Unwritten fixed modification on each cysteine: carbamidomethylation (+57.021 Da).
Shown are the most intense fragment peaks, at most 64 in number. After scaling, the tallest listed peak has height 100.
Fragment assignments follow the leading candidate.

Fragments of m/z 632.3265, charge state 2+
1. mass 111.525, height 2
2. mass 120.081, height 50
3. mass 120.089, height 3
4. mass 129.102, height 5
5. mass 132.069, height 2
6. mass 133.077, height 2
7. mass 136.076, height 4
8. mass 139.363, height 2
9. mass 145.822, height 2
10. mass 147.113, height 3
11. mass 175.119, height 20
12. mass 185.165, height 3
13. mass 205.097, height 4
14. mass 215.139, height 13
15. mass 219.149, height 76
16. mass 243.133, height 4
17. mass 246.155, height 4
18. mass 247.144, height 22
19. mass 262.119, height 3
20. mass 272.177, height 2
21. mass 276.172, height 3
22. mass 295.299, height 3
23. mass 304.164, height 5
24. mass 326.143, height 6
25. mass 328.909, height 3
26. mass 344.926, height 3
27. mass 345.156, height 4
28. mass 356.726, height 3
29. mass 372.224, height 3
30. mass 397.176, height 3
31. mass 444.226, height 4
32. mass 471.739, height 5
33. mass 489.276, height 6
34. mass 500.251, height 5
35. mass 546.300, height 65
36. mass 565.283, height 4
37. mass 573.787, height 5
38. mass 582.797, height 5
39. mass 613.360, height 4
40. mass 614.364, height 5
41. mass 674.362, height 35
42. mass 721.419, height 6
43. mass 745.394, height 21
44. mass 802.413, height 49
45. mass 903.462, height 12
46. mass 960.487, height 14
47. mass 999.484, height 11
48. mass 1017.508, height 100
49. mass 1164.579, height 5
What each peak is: [(175.12, "y1"), (246.16, "y2"), (489.28, "y5"), (546.30, "y6"), (674.36, "y7"), (745.39, "y8"), (802.41, "y9"), (903.46, "y10"), (960.49, "y11"), (1017.51, "y12"), (1164.58, "y13"), (582.80, "y13²⁺"), (247.14, "b2"), (304.16, "b3"), (471.74, "y11-H2O²⁺"), (999.48, "y12-H2O"), (500.25, "y12-H2O²⁺"), (573.79, "y13-H2O²⁺"), (444.23, "b5-H2O"), (219.15, "a2"), (276.17, "a3"), (205.10, "int(FG)"), (262.12, "int(FGG)"), (120.08, "imm F")]
Best candidate: VFGGTGAQGGSVAR
Reliability: almost certain
Modifications: none; Explained intensity: 85%; Species: Homo sapiens; Precursor neutral mass: 1262.638 Da

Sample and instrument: This one is from Homo sapiens. Fragmentation mode: HCD.